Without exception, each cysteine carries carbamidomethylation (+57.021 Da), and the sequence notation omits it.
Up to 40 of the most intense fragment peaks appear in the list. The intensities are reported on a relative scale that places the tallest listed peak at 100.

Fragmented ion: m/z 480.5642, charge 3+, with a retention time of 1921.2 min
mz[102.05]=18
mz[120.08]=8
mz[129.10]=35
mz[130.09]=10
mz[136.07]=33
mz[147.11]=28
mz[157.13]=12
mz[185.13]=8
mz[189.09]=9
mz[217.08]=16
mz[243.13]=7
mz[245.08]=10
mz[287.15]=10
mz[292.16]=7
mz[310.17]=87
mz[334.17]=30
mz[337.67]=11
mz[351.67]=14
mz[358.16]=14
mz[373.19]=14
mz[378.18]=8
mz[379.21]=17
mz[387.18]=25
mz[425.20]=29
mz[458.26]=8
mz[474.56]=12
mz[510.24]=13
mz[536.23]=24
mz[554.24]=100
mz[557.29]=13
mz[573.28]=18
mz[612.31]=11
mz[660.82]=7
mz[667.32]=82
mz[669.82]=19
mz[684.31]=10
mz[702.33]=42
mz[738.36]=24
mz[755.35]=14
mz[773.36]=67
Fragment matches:
m/z 147.11: y(1) +K
m/z 310.17: y(2) +Y
m/z 425.20: y(3) +D
m/z 554.24: y(4) +E
m/z 667.32: y(5) +L
m/z 334.17: y(5) 2+
m/z 738.36: y(6) +A
m/z 612.31: y(10) 2+
m/z 669.82: y(11) 2+ +D
m/z 217.08: b(2) +TD
m/z 458.26: b(4) +KL
m/z 573.28: b(5) +D
m/z 287.15: b(5) 2+
m/z 702.33: b(6) +E
m/z 351.67: b(6) 2+
m/z 773.36: b(7) +A
m/z 387.18: b(7) 2+
m/z 129.10: y(1)-H2O
m/z 130.09: y(1)-NH3
m/z 292.16: y(2)-H2O
m/z 536.23: y(4)-H2O
m/z 660.82: y(11)-H2O 2+
m/z 684.31: b(6)-H2O
m/z 755.35: b(7)-H2O
m/z 378.18: b(7)-H2O 2+
m/z 189.09: a(2)
m/z 474.56: precursor-H2O 3+
m/z 157.13: internal-AL-CO
m/z 185.13: internal-AL
m/z 243.13: internal-LE
m/z 245.08: internal-DE
m/z 358.16: internal-LDE
m/z 102.05: immonium E
m/z 136.07: immonium Y
Proposed sequence: TDKLDEALEDYK
Confidence: 0.99
Modified residues: none; Theoretical neutral mass: 1438.6828 Da; Precursor mass error: -8.3 ppm; Share of listed intensity explained: 92%; Bonds covered: 10 of 11; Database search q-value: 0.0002; Observed mass: 1438.671 Da

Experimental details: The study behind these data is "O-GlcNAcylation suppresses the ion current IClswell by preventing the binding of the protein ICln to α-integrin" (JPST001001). organism=Homo sapiens. The study asks how O-GlcNAcylation of the protein ICln controls the swelling-activated chloride current IClswell and regulatory volume decrease in a human renal cell line. ICln was immunoprecipitated and the gel band analysed by mass spectrometry to find O-GlcNAcylated residues. The deposit holds a single immunoprecipitate band and its identification result. Digest: trypsin. Recorded on Q Exactive.